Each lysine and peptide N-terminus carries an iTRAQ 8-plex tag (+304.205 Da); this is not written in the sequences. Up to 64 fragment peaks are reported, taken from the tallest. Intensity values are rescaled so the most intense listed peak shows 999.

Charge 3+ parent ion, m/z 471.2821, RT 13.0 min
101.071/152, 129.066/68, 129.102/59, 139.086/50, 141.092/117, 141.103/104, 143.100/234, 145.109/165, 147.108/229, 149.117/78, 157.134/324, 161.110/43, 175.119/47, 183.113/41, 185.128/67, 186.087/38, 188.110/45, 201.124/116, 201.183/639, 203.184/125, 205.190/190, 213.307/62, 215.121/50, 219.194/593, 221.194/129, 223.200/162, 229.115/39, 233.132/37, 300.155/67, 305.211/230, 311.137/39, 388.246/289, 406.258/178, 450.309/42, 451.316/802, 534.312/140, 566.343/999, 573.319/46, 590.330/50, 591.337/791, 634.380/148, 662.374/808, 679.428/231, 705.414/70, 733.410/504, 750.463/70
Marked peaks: 101.071 [imm Q], 129.066 [int. GA], 157.134 [int. AL-CO], 185.128 [int. AL], 186.087 [int. QG], 201.124 [int. LD-CO], 229.115 [int. LD], 300.155 [int. ALD], 305.211 [whole tag], 406.258 [b1], 451.316 [y1], 534.312 [b2], 566.343 [y2], 591.337 [b3], 634.380 [a4], 662.374 [b4], 679.428 [y3], 705.414 [a5], 733.410 [b5], 750.463 [y4]
Possible identities:
  TQGAALDK	0.99
Molecular formula: C47[13C]14H106N16[15N]2O19; Calculated mass: 1410.8292 Da; Precursor mass error: -3.3 ppm; Share of listed intensity explained: 61%; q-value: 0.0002

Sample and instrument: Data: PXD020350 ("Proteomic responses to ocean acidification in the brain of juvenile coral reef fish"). The origin of the sample is Acanthochromis polyacanthus. Sample conditions: material: whole brain; time: juvenile, 5 weeks old; extract: protein, tryptic peptides, SCX fractionated; mixed channels: control and elevated CO2 (short-term, long-term, inter-generational) for sensitive and tolerant parental phenotypes. Protease for the digest: trypsin. MS instrument: Q Exactive HF.